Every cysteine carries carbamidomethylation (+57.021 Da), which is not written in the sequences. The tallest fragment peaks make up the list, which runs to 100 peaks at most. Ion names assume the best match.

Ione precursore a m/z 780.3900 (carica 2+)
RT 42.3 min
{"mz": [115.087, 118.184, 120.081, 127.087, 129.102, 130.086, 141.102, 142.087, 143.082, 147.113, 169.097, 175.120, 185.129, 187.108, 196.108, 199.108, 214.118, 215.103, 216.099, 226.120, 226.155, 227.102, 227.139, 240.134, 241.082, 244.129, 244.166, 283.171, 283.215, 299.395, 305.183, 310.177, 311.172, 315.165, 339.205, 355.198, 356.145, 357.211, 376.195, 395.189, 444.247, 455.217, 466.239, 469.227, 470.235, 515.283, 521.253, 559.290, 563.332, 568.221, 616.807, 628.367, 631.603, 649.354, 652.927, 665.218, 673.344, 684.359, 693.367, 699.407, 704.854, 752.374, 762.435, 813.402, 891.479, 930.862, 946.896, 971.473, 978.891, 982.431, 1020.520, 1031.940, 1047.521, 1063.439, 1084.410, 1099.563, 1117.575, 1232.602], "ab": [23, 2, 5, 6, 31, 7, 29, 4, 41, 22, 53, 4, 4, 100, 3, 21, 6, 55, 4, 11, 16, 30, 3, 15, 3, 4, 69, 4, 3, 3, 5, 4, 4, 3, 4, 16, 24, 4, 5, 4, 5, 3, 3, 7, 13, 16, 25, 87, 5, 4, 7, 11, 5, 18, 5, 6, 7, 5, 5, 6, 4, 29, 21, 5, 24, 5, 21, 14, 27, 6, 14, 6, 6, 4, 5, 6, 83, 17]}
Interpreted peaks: y1 +K (147.113), y3 +SA (305.183), y5 +SE (521.253), y6 +K (649.354), y7 +L (762.435), y8 +E (891.479), y9 +E (1020.520), y10 +P (1117.575), y10(2+) (559.290), y11 +D (1232.602), y11(2+) (616.807), y12(2+) +L (673.344), b2 +DV (215.103), y1-H2O (129.102), y1-NH3 (130.086), y10-H2O (1099.563), b3-H2O (310.177), a2 (187.108), int(PE-CO) (199.108), int(PE) (227.102), int(PEE) (356.145), int(LDPE) (455.217), int(PEEL) (469.227), int(PEELKS) (684.359)
Best match: DVLDPEELKSESAK (0.99)
Modified residues: none | Molecular formula: C66H110N16O27 | Mass error: -4.6 ppm | Cleavages seen: 10 of 13 | From protein: Protein PBDC1 (PBDC1, Q9BVG4) | Residues: 85-98 | Protein's organism: Homo sapiens | Order not fixed by the main ion series: D1-V2, S10-E11, S12-A13

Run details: Sample origin: Homo sapiens. Fragmentation by HCD.